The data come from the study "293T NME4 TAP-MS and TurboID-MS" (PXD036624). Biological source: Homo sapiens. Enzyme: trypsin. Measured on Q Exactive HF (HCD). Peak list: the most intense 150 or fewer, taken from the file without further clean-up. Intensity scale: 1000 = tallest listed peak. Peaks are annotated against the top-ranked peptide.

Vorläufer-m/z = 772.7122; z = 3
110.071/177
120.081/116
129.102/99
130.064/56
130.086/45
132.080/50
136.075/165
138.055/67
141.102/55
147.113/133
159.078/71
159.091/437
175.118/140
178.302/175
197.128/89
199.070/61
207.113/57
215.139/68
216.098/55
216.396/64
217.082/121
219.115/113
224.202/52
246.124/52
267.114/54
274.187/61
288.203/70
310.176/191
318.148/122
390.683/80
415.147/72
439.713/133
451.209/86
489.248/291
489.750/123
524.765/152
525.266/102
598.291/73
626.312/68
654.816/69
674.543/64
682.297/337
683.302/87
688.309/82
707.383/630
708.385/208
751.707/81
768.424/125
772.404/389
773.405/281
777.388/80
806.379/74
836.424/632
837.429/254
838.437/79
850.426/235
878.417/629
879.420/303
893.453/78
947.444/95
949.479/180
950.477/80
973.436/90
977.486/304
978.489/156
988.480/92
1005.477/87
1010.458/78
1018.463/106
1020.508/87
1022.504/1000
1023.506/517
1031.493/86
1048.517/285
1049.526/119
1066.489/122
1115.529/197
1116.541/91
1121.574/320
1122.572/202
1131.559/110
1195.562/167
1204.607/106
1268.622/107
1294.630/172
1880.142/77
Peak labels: [(175.118, "y(1)"), (274.187, "y(2)"), (707.383, "y(6)"), (836.424, "y(7)"), (1022.504, "y(8)"), (1121.574, "y(9)"), (451.209, "b(3)"), (682.297, "b(6)"), (878.417, "b(8)"), (439.713, "b(8)²⁺"), (977.486, "b(9)"), (489.248, "b(9)²⁺"), (1048.517, "b(10)"), (524.765, "b(10)²⁺"), (1195.562, "b(11)"), (1294.630, "b(12)"), (1005.477, "y(8)-NH3"), (1204.607, "y(10)-CH4SO"), (1031.493, "b(10)-NH3"), (1131.559, "b(11)-CH4SO"), (850.426, "a(8)"), (197.128, "int. PV"), (318.148, "int. VAM(ox)"), (136.075, "immonium Y"), (159.091, "immonium W"), (489.750, "b(9)²⁺ M+1"), (525.266, "b(10)²⁺ M+1"), (683.302, "b(6) M+1"), (708.385, "y(6) M+1"), (837.429, "y(7) M+1"), (838.437, "y(7) M+2"), (879.420, "b(8) M+1"), (978.489, "b(9) M+1"), (1023.506, "y(8) M+1"), (1049.526, "b(10) M+1"), (1122.572, "y(9) M+1")]
Ranked matches:
1) RYMSSGPVVAM(ox)VWEGYNVVR: 99%
Modified residues: oxidation on M11
Molecular formula: C103H158N28O29S2
Calculated mass: 2315.1191 Da
Mass error: -1.9 ppm
Explained intensity: 64%
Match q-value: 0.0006
Source protein: Nucleoside diphosphate kinase, mitochondrial (NME4, O00746)
Position in protein: 99-118
Species: Homo sapiens
Measured neutral mass: 2315.115 Da
Peptide ends: one end was not made by the enzyme
Order taken from the database: R1-M3, S4-G6, P7-V8, G15-V18